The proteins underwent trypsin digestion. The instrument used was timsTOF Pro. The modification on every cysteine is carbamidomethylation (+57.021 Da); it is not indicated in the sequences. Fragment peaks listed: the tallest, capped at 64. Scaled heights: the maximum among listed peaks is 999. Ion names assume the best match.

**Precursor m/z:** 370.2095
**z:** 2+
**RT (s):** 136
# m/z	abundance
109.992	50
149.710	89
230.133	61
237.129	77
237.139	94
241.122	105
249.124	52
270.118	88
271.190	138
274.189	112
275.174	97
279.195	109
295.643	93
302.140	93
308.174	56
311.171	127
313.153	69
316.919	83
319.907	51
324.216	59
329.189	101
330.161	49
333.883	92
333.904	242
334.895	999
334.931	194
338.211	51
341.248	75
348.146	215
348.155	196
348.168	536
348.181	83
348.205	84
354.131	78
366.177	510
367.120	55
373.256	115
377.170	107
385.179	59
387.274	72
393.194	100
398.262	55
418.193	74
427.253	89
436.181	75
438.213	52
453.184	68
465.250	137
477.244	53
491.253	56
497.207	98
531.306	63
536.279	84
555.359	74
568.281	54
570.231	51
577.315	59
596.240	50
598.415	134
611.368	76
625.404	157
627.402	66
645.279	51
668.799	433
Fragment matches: 275.174 -> y(3), 237.139 -> b(2), 366.177 -> b(3), 465.250 -> b(4), 536.279 -> b(5), 348.168 -> b(3)-18
Possible sequences:
- HVEVAGK (likely)
Measured neutral mass: 738.404 Da